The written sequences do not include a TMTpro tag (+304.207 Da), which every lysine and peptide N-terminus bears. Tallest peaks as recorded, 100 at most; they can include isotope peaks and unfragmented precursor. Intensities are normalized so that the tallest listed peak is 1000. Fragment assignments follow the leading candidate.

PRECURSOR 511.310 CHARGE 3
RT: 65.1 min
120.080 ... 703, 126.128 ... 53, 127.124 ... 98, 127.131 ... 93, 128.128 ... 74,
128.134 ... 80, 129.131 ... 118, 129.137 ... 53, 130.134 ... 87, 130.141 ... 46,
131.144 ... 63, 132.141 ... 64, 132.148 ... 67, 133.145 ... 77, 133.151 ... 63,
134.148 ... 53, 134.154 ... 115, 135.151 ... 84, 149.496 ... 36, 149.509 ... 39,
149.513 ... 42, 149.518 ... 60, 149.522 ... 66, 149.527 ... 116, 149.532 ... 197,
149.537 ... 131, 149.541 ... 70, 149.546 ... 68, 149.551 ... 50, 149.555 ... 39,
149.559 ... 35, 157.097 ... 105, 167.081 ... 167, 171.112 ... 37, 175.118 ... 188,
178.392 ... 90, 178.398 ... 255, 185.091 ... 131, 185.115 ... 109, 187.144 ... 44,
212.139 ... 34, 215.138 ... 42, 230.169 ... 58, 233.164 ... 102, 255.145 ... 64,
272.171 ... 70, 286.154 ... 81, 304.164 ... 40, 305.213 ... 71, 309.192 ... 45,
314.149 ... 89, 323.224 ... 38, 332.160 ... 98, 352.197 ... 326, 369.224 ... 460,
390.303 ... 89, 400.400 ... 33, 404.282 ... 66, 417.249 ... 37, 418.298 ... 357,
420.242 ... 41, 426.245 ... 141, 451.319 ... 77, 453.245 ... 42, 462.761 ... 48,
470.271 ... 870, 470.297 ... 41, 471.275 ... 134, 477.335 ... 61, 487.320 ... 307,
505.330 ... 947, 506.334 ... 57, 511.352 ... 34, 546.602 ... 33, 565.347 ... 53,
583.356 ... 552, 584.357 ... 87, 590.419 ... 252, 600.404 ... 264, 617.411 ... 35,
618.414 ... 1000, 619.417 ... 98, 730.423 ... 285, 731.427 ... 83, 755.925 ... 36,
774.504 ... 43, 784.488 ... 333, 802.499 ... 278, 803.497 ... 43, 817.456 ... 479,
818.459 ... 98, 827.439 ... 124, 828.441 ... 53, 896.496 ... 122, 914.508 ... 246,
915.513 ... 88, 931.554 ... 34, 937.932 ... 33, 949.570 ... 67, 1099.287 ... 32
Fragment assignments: y1 +R (175.118), y2 +P (272.171), y3 +P (369.224), y3^2 (185.115), y4 +T (470.271), y5 +I (583.356), y6 +F (730.423), y7 +S (817.456), y8 +P (914.508), b1 +I (418.298), b2 +S (505.330), b3 +L (618.414), b5 +PS (802.499), b6 +F (949.570), y2-NH3 (255.145), y3-NH3 (352.197), y4-NH3 (453.245), y5-H2O (565.347), y8-H2O (896.496), b2-H2O (487.320), b3-H2O (600.404), b5-H2O (784.488), b6-H2O (931.554), a1 (390.303), a2 (477.335), a3 (590.419), a5 (774.504), PS-CO internal (157.097), PS-H2O internal (167.081), PS internal (185.091), IT-CO internal (187.144), IT internal (215.138), PSF-H2O internal (314.149), PSF internal (332.160), immonium F (120.080), whole tag (305.213), reporter (126.128), reporter (127.124), reporter (127.131), reporter (128.128), reporter (128.134), reporter (129.131), reporter (129.137), reporter (130.134), reporter (130.141), reporter (131.144), reporter (132.141), reporter (132.148), reporter (133.145), reporter (133.151), reporter (134.148), reporter (134.154), reporter (135.151), y4 13C (471.275), b2 13C (506.334), y5 13C (584.357), b3 13C (619.417), y6 13C (731.427), b5 13C (803.497), y7 13C (818.459), y8 13C (915.513)
Interpretation: ISLPSFITPPR (0.99)
Modified residues: only the fixed ones; Chemical formula: C66[13C]7H119N15[15N]2O18; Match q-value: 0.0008; From protein: APC/C-CDH1 modulator 1 (ACM1, Q08981); Residues: 154-164; Protein's organism: Saccharomyces cerevisiae; Measured neutral mass: 1530.908 Da; Order taken from the database: none

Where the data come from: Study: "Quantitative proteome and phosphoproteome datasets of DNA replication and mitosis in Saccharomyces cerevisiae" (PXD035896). The sample was prepared from Saccharomyces cerevisiae. Cells harvested by centrifugation, rinsed with 20% TCA, digested, TMT-labelled and multiplexed; proteome and phosphopeptide-enriched fractions analysed on Orbitrap Fusion Lumos and Orbitrap Eclipse. Sample conditions: strain: W303; material: cells; genotype: wild type; medium: YEPD (yeast extract, peptone, glucose); method: TMT isobaric labelling. The proteins were cleaved with trypsin. Frag. method: HCD.